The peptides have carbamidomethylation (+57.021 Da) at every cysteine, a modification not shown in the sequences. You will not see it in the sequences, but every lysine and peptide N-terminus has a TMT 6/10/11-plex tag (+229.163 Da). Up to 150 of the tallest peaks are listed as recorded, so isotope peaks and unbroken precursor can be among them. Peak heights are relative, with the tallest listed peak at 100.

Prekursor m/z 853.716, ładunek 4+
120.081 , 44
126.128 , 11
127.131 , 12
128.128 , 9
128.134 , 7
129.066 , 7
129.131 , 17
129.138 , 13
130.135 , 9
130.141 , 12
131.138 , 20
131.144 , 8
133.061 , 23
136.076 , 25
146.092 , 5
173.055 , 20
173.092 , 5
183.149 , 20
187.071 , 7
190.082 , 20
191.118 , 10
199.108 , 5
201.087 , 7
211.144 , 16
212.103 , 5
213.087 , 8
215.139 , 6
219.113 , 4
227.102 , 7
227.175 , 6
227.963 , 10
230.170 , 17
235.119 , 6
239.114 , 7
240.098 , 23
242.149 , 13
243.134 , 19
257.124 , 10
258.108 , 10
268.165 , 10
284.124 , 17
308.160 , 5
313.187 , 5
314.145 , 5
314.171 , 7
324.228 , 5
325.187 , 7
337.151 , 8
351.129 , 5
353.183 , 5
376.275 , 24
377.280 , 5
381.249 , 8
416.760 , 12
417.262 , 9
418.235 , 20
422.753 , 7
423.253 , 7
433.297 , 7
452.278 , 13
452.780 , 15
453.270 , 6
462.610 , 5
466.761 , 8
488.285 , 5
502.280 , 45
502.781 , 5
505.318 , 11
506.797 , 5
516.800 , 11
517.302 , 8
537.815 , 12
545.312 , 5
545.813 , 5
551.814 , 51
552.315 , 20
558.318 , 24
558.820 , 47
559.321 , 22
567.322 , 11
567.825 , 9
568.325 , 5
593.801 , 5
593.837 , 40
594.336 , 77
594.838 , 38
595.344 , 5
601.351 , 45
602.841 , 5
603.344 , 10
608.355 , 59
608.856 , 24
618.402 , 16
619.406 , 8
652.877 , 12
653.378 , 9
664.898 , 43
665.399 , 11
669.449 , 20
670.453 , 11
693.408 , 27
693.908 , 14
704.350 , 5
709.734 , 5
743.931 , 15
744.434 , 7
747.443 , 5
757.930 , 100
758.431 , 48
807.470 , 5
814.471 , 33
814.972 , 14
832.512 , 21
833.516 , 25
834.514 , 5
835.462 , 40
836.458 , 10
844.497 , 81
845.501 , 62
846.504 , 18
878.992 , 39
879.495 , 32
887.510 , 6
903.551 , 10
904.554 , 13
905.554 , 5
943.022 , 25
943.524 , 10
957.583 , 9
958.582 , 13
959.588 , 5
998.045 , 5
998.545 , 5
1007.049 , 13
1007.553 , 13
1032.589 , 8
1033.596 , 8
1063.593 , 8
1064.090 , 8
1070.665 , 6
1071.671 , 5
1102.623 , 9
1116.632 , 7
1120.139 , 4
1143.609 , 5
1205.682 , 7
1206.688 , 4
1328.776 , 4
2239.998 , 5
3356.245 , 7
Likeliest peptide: GSGAVPHPAVLIGELEQQLLQANPILEAFGN
ID confidence: 99%
Lower-ranked matches: none in contention
PTMs: only the fixed ones
Chemical formula: C151[13C]4H248N39[15N]O46
Calculated monoisotopic mass: 3410.8401 Da
Explained intensity: 56%
Cleavages seen: 18 of 30
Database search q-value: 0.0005
Protein match: LP03737p1 (zip-RC, J7JVR0)
Residues: 206-236
Organism: Drosophila melanogaster
Specificity: one end was not made by the enzyme
Fragment annotation: 757.930 b14^2+; 608.355 b11^2+; 551.814 b10^2+; 758.431 b14^2+ isotope; 601.351 b5; 502.280 b4; 120.081 imm(F); 664.898 b12^2+; 835.462 b7; 878.992 b16^2+; 814.471 b15^2+; 879.495 b16^2+ isotope; 693.408 b13^2+; 943.022 b17^2+; 608.856 b11^2+ isotope; 133.061 y1; 240.098 EQ-H2O internal; 131.138 reporter ion; 190.082 y2; 418.235 b7^2+; 173.055 y2-NH3; 552.315 b10^2+ isotope; 183.149 PI-CO internal; 243.134 EL internal; 129.131 reporter ion; 230.170 intact tag; 211.144 PI internal; 814.972 b15^2+ isotope; 693.908 b13^2+ isotope; 1007.553 b18^2+ isotope; 129.138 reporter ion; 1007.049 b18^2+; 242.149 QL internal; 127.131 reporter ion; 130.141 reporter ion; 126.128 reporter ion; 665.399 b12^2+ isotope; 943.524 b17^2+ isotope; 191.118 AF-CO internal; 268.165 AVP internal; 257.124 QQ internal; 258.108 EQ internal; 836.458 b7 isotope; 130.135 reporter ion; 128.128 reporter ion; 1102.623 b10; 337.151 y3; 1063.593 b19^2+; 466.761 b8^2+; 1064.090 b19^2+ isotope; 131.144 reporter ion; 381.249 PAVL internal; 314.171 LEA internal; 187.071 GE internal; 129.066 GA internal; 128.134 reporter ion; 325.187 NPI internal; 201.087 EA internal; 215.139 EL-CO internal; 453.270 PILE internal; 235.119 PH internal; 227.175 LI internal; 324.228 PIL internal; 313.187 LQA internal; 998.545 b18-H2O^2+ isotope; 807.470 a7; 998.045 b18-H2O^2+; 314.145 QAN internal; 212.103 NP internal; 173.092 EA-CO internal; 219.113 AF internal; 1328.776 b12; 1120.139 b20^2+

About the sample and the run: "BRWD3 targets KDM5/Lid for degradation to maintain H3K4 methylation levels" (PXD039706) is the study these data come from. This one is from Drosophila melanogaster. The sample: material: embryos; time: 18-24 h after egg laying; extract: anti-HA immunoprecipitation; mixed conditions: BRWD3-HA IP and Oregon-R control IP, 3 replicates each. Proteolysis: trypsin. Tandem mass spectra were obtained on Orbitrap Fusion by means of HCD fragmentation.